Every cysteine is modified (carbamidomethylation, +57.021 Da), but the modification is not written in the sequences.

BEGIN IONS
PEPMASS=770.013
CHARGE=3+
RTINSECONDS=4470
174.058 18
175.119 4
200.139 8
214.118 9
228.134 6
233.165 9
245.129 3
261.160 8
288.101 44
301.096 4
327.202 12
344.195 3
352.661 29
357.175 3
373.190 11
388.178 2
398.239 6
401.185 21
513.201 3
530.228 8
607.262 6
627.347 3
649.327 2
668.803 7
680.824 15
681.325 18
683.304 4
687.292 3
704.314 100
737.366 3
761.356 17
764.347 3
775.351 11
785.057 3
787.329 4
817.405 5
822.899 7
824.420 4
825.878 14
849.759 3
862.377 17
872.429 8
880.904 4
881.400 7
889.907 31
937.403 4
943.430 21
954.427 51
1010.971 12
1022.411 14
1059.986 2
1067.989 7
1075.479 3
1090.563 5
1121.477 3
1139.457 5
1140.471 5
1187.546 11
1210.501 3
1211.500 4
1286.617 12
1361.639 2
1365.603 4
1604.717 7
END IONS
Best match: [Acetyl]-MNLEQERPFVCSAPGCSQR
How sure: 99%
Mods: acetylation on the N-terminus
Elemental formula: C94H150N30O32S3
Theoretical neutral mass: 2307.0195 Da
Matched intensity: 77%
Protein match: Cyclic AMP-responsive element-binding protein 5 (CREB5, Q02930)
Species: Homo sapiens
Measured neutral mass: 2307.017 Da
Assignments:
| m/z | ion |
|---|---|
| 174.058 | b1 |
| 175.119 | y1 |
| 200.139 | int(NL-CO) |
| 228.134 | int(NL) |
| 245.129 | int(PF) |
| 288.101 | b2 |
| 344.195 | int(PFV) |
| 352.661 | y6 2+ |
| 357.175 | int(NLE) |
| 373.190 | a3 |
| 388.178 | y7 2+ |
| 401.185 | b3 |
| 513.201 | b4-NH3 |
| 530.228 | b4 |
| 607.262 | y5 |
| 683.304 | y12 2+ |
| 687.292 | y6-NH3 |
| 704.314 | y6 |
| 761.356 | y13 2+ |
| 775.351 | y7 |
| 787.329 | b6 |
| 825.878 | y14 2+ |
| 862.377 | y8 |
| 880.904 | y15-H2O 2+ |
| 881.400 | y15-NH3 2+ |
| 889.907 | y15 2+ |
| 943.430 | b7 |
| 954.427 | y16 2+ |
| 1010.971 | y17 2+ |
| 1022.411 | y9 |
| 1067.989 | y18 2+ |
| 1121.477 | y10 |
| 1187.546 | b9 |
| 1286.617 | b10 |
| 1365.603 | y12 |
| 1604.717 | b13 |

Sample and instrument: The biological material was derived from Homo sapiens. Experimental condition: strain: U2OS; treatment: hydroxyurea; time: 24 h; extract: His10-SUMO-2 conjugate purification (denaturing). Digestion enzyme: trypsin. Peptides were fragmented with HCD.